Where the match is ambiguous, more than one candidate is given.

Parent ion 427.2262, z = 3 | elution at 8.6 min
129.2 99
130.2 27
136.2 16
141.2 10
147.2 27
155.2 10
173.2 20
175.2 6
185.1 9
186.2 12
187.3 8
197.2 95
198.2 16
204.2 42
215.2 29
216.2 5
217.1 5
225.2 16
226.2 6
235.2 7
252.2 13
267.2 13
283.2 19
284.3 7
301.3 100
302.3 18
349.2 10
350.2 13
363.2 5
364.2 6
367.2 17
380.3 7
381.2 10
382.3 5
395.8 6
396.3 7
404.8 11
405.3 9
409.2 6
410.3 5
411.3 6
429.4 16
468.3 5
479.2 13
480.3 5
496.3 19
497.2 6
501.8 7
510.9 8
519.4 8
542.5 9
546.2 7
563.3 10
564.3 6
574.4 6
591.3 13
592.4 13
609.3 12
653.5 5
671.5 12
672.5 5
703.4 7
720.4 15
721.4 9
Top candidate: ELDNHEIKPGK 99%
Modified residues: none; Monoisotopic mass: 1278.6568 Da; Share of listed intensity explained: 47%; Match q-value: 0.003; From protein: Heterogeneous nuclear ribonucleoprotein Q isoform X1 (LOC408775, A0A7M7L8S5); Position in protein: 223-233; Species: Apis mellifera; Precursor neutral mass: 1278.657 Da
Assignments: 129.2 y1-H2O, 147.2 y1, 186.2 y2-H2O, 204.2 y2, 215.2 a2 or y4^2+, 225.2 b2-H2O, 283.2 y3-H2O, 301.3 y3, 404.8 y7^2+, 411.3 y4-H2O, 429.4 y4, 519.4 y9^2+, 542.5 y5, 591.3 b5-H2O, 609.3 b5, 653.5 y6-H2O, 671.5 y6, 672.5 y6 isotope, 720.4 b6-H2O

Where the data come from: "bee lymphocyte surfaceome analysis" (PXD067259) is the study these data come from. The sample is from Apis mellifera. The sample: material: hemocytes; extract: cell-surface tryptic shaving peptides. Digestion was done with trypsin. These are HCD spectra acquired on Orbitrap Exploris 240. Low-resolution MS/MS; allow 0.5 m/z on fragment masses.